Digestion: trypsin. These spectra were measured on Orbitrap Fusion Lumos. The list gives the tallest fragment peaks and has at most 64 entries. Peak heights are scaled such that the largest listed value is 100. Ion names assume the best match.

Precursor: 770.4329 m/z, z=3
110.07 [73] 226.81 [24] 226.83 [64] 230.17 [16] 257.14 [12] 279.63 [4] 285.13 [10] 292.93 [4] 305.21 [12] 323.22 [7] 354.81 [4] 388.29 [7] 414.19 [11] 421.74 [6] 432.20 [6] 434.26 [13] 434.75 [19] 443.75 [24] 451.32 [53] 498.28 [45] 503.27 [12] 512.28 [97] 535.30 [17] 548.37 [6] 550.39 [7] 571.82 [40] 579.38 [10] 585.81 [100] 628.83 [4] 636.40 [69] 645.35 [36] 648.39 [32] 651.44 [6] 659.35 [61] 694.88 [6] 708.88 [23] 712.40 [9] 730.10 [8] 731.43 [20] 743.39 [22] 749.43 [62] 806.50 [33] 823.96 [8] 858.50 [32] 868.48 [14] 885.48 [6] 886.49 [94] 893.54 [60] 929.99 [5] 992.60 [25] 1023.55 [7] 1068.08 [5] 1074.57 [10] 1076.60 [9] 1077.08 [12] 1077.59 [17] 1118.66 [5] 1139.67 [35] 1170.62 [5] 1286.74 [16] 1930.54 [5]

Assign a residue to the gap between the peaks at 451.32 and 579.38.
A residue mass of 128.06, that of glutamine (Q), matches the observed gap of 128.06.

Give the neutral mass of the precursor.
2308.277 Da. Working: subtract the proton mass 1.00728 from the m/z, then multiply by 3.

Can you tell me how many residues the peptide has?
The peptide is 15 residues long.

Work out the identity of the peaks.
y1 +K[+304.2071] 451.32 | y2 +Q 579.38 | y3 +G 636.40 | y5 +GI 806.50 | y6 +S 893.54 | y7 +V 992.60 | y8 +F 1139.67 | y9 +F 1286.74 | y10^2 +H 712.40 | b1 +[+304.2071]-E 434.26 | b2 +T 535.30 | b3 +I 648.39 | b4 +T 749.43 | b5 +H 886.49 | b5^2 443.75 | b6 +H 1023.55 | b6^2 512.28 | b7 +F 1170.62 | b7^2 585.81 | b8^2 +F 659.35 | b9^2 +V 708.88 | b14^2 929.99 | b4-18 731.43 | b5-18 868.48 | b5-18^2 434.75 | b6-18^2 503.27 | b10-18^2 743.39 | a5 858.50 | internal HF-28 257.14 | internal HF 285.13 | internal HFF 432.20 | imm(H) 110.07 | intact tag 305.21

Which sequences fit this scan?
[+304.2071]-ETITHHFFVSGIGQK[+304.2071]
Reliability: 0.99

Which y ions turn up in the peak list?
y1, y2, y3, y5, y6, y7, y8, y9 and y10.

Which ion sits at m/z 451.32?
m/z 451.32 = y1; the last residue (K), charge 1+.

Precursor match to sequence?
A theoretical m/z of 770.4348 puts the error at -2.4 ppm.